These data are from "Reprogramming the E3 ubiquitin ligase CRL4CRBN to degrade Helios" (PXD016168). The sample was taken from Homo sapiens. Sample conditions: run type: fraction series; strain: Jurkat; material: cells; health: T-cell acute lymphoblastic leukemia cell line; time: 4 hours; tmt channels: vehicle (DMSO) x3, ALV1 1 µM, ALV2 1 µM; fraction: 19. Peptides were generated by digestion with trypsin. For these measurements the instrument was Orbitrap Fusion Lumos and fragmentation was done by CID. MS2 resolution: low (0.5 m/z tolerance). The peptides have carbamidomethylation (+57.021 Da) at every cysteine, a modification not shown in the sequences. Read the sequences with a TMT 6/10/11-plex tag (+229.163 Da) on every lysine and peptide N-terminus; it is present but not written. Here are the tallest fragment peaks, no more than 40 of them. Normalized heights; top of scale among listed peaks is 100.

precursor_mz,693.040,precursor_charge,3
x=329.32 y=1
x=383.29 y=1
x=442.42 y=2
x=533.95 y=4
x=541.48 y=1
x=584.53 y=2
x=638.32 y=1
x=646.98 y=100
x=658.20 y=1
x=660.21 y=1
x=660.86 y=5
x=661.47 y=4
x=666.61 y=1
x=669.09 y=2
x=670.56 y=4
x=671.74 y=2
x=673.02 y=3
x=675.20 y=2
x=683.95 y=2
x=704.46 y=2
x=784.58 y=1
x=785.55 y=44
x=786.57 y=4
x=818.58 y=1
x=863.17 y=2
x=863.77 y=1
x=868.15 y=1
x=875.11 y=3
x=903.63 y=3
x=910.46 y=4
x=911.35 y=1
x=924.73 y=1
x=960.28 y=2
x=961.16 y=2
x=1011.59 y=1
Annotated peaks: 533.95 y_10++; 646.98 y_12++; 670.56 b_4; 671.74 b_4 isotope; 704.46 y_13++; 785.55 b_5; 786.57 b_5 isotope; 875.11 y_16++; 903.63 b_15++; 910.46 y_9; 911.35 y_9 isotope
Top candidate: VLVEDPERPACAPAAPR
Certainty: 99%
Modifications: only the fixed ones
Elemental formula: C87[13C]4H150N25[15N]O27S
Intensity explained: 80%
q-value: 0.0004
From protein: Transient receptor potential cation channel subfamily M member 2 (TRPM2, O94759)
Taxon: Homo sapiens
Neutral mass: 2076.098 Da
Residues the ladder does not order: L2-E4, P6-E7, P9-A15, P16-R17